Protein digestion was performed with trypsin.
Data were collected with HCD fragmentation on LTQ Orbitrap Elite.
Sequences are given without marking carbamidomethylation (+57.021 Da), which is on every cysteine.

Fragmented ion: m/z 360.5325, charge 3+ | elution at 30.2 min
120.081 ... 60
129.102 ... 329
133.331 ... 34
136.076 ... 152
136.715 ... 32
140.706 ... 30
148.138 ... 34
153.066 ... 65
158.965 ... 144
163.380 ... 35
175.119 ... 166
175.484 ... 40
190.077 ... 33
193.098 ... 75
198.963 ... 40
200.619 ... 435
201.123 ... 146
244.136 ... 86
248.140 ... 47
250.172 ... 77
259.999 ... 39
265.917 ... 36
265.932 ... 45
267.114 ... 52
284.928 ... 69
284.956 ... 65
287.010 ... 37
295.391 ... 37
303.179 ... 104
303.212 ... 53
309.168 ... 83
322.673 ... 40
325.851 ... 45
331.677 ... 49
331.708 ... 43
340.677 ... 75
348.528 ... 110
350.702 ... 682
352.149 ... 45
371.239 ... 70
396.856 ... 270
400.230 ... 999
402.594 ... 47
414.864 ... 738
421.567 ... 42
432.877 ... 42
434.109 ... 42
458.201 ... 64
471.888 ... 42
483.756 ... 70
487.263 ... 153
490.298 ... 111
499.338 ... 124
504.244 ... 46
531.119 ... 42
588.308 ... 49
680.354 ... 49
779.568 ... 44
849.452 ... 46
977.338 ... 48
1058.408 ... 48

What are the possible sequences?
{"IKYSTSPQR": "99%"}

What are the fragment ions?
175.119	y1+
303.179	y2+
400.230	y3+
200.619	y3++
487.263	y4+
244.136	y4++
588.308	y5+
483.756	y8++
680.354	b6+
331.677	b6-H2O++
352.149	internal YST
136.076	immonium Y

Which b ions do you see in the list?
b6.

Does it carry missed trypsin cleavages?
Missed sites: 1, after K2.